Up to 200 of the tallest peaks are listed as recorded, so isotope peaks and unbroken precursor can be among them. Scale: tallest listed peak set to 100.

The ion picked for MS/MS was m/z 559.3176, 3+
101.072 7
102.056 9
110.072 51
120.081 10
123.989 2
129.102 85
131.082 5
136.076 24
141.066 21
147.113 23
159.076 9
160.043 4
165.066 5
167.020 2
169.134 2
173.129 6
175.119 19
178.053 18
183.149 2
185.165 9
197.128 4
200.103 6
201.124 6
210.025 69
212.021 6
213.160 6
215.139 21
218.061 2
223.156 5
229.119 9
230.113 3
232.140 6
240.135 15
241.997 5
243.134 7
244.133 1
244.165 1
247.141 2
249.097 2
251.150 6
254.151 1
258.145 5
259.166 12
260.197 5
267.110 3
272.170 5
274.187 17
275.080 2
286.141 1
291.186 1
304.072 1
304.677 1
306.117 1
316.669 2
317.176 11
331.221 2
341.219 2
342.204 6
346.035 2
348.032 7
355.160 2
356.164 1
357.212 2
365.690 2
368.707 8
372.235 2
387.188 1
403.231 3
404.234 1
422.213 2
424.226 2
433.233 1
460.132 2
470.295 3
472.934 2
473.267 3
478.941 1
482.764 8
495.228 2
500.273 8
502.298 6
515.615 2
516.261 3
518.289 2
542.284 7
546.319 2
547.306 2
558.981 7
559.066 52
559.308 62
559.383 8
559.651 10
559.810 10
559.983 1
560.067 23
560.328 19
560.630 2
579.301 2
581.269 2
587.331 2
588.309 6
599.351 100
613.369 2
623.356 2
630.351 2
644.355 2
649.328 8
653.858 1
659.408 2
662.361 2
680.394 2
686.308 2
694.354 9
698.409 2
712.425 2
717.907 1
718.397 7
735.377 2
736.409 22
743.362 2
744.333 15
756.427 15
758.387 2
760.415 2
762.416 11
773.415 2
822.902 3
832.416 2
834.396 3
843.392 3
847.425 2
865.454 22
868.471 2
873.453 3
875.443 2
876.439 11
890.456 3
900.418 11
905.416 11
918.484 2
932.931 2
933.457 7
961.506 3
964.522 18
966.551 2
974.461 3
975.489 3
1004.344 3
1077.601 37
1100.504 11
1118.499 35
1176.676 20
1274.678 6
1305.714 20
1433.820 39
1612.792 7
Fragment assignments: 102.056 [imm. E], 110.072 [imm. H], 175.119 [y1], 215.139 [a2], 243.134 [b2], 274.187 [y2], 342.204 [EVI internal], 357.212 [KEV internal], 368.707 [y6^2+], 387.188 [EKE internal], 403.231 [y3], 404.234 [y3 iso1], 424.226 [y7-H2O^2+], 433.233 [y7^2+], 470.295 [KEVI internal], 482.764 [y8^2+], 500.273 [b4], 502.298 [y4], 644.355 [y11-H2O^2+], 712.425 [b6], 718.397 [y6-H2O], 736.409 [y6], 773.415 [y13-NH3^2+], 865.454 [y7], 964.522 [y8], 1077.601 [b9], 1176.676 [y10], 1305.714 [y11], 1433.820 [y12]
Leading candidate: LEKEVIVEHPVEVR
How sure: 70%
Other possibilities: LEKEVLVEHPVEVR, 25%
The I/L forms fit the peaks equally well.

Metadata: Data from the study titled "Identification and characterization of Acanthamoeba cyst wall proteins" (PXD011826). This sample is of Acanthamoeba castellanii str. Neff origin. Conditions of this sample: strain: Neff; material: purified mature cyst walls. The proteins were cleaved with trypsin.